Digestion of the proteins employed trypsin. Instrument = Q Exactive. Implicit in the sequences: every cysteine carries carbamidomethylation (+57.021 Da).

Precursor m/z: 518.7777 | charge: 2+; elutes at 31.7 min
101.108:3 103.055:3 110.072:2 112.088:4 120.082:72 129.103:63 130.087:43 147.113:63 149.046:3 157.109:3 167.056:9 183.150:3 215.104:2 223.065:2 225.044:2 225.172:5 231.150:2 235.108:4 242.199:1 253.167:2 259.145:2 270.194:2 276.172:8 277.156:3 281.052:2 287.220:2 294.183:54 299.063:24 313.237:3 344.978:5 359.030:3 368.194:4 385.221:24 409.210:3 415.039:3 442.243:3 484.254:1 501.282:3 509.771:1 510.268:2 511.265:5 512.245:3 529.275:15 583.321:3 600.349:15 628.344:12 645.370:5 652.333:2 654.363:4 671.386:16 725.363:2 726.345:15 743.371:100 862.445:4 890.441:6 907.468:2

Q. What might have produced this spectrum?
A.
  RLDGSVDFK: 99%

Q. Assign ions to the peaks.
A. 101.11 (imm K), 112.09 (imm R-NH3), 120.08 (imm F), 129.10 (y1-H2O), 130.09 (y1-NH3), 147.11 (y1), 215.10 (int. VD), 242.20 (a2), 253.17 (b2-NH3), 270.19 (b2), 276.17 (y2-H2O), 277.16 (y2-NH3), 294.18 (y2), 368.19 (b3-NH3), 385.22 (b3), 409.21 (y3), 442.24 (b4), 501.28 (a5), 509.77 (precursor-H2O²⁺), 510.27 (precursor-NH3²⁺), 511.27 (b5-H2O), 512.25 (b5-NH3), 529.28 (b5), 600.35 (a6), 628.34 (b6), 652.33 (y6), 725.36 (b7-H2O), 726.35 (b7-NH3), 743.37 (b7), 862.45 (a8), 890.44 (b8)

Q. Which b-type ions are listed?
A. b2, b3, b4, b5, b6, b7 and b8.

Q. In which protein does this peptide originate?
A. Fibrinogen gamma chain (FGG, F6W2Y1), residues 230 to 238.

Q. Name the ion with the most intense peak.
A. The peak at m/z 743.371 is the ion b7, which here means the first 7 residues (RLDGSVD), charge 1+.